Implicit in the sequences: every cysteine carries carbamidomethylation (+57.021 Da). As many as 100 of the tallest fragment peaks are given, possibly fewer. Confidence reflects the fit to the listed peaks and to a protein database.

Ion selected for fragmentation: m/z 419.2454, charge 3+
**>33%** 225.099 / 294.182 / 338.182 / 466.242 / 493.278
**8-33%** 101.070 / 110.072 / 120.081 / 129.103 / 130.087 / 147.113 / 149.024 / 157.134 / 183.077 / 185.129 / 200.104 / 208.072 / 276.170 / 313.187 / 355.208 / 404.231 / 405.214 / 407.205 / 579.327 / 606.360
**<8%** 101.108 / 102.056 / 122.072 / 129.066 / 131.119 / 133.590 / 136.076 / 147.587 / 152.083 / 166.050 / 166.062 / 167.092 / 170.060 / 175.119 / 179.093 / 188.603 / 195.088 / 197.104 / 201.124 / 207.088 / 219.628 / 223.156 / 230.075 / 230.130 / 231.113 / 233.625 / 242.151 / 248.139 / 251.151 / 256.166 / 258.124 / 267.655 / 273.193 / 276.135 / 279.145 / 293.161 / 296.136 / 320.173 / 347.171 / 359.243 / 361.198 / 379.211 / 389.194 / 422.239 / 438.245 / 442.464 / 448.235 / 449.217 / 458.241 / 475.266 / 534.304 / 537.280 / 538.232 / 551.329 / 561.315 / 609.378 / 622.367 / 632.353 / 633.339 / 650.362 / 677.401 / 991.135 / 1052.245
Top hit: SHIQLAIAQFK
ID confidence: 0.99
Alternatives: -
Molecular formula: C58H94N16O15
Precursor error: +4.7 ppm
Bond coverage: 9 of 10
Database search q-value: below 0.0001
From protein: Aminopeptidase P family protein (FUT82_13130, A0A0B7GR24)
Matched peaks:
* 147.113 = y1 +K
* 294.182 = y2 +F
* 422.239 = y3 +Q
* 493.278 = y4 +A
* 606.360 = y5 +I
* 677.401 = y6 +A
* 225.099 = b2 +SH
* 338.182 = b3 +I
* 466.242 = b4 +Q
* 233.625 = b4++
* 579.327 = b5 +L
* 650.362 = b6 +A
* 129.103 = y1-H2O
* 130.087 = y1-NH3
* 276.170 = y2-H2O
* 404.231 = y3-H2O
* 405.214 = y3-NH3
* 475.266 = y4-H2O
* 207.088 = b2-H2O
* 320.173 = b3-H2O
* 448.235 = b4-H2O
* 449.217 = b4-NH3
* 561.315 = b5-H2O
* 632.353 = b6-H2O
* 633.339 = b6-NH3
* 197.104 = a2
* 438.245 = a4
* 551.329 = a5
* 622.367 = a6
* 157.134 = internal LA-CO
* 185.129 = internal LA
* 200.104 = internal AQ
* 223.156 = internal HI-CO
* 242.151 = internal IQ
* 248.139 = internal QF-CO
* 251.151 = internal HI
* 256.166 = internal AIA
* 276.135 = internal QF
* 313.187 = internal QLA
* 347.171 = internal AQF
* 379.211 = internal HIQ
* 101.070 = immonium Q
* 101.108 = immonium K
* 110.072 = immonium H
* 120.081 = immonium F

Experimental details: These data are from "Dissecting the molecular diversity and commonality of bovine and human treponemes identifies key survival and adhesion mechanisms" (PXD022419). Conditions of this sample: material: cell pellet. Proteins were cut into peptides with trypsin. Instrument: Q Exactive.